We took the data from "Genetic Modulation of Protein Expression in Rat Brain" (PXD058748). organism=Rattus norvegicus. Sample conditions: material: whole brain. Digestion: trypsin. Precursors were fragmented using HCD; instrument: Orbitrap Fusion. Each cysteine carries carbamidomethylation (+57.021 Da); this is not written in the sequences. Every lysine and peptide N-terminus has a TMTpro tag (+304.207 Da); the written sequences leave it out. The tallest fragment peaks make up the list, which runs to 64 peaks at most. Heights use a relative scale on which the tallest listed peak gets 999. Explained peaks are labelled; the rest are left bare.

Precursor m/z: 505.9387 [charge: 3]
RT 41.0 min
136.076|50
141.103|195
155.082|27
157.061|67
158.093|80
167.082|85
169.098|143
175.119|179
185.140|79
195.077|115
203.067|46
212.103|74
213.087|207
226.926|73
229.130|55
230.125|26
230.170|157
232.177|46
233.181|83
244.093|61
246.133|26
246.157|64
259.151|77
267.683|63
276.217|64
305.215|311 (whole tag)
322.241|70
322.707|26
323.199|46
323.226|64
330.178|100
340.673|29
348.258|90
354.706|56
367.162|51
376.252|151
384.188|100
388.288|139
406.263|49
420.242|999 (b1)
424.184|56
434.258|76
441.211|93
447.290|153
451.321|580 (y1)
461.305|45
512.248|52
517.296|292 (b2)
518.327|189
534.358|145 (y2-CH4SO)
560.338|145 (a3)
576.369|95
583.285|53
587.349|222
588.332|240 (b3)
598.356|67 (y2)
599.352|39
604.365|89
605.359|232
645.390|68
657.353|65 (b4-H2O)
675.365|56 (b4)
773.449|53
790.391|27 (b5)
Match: DPASDQM[Oxidation]K 99%
Calculated mass: 1514.7896 Da
Precursor mass error: +3.1 ppm
Bonds covered: 7 of 7
Observed mass: 1514.794 Da
Residues the ladder does not order: none